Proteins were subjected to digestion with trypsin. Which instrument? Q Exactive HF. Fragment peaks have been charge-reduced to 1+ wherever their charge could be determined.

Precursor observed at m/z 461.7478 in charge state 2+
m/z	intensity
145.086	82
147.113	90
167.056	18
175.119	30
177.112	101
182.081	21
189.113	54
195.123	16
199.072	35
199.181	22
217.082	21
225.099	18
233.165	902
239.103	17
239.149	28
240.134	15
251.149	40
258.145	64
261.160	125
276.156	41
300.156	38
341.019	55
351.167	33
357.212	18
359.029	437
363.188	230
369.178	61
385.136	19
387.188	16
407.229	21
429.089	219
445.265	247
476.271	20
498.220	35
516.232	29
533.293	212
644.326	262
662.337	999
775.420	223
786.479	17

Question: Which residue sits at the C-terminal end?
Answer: K = lysine.

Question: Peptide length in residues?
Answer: The peptide has 8 residues.

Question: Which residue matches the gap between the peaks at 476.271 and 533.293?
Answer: That is a gap of 57.022, so it matches glycine (G) (residue mass 57.021).

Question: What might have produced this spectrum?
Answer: FIEGISEK
ID confidence: 0.99

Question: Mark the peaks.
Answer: 662.337 y6, 233.165 a2, 644.326 y6-H2O, 363.188 y3, 775.420 y7, 533.293 y5, 261.160 b2, 147.113 y1, 258.145 y2-H2O, 276.156 y2, 300.156 internal-IEG, 199.072 internal-SE-H2O, 217.082 internal-SE, 476.271 y4, 387.188 internal-EGIS

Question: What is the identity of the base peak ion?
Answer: The ion y6 gives the peak at m/z 662.337; it corresponds to the last 6 residues (EGISEK), charge 1+.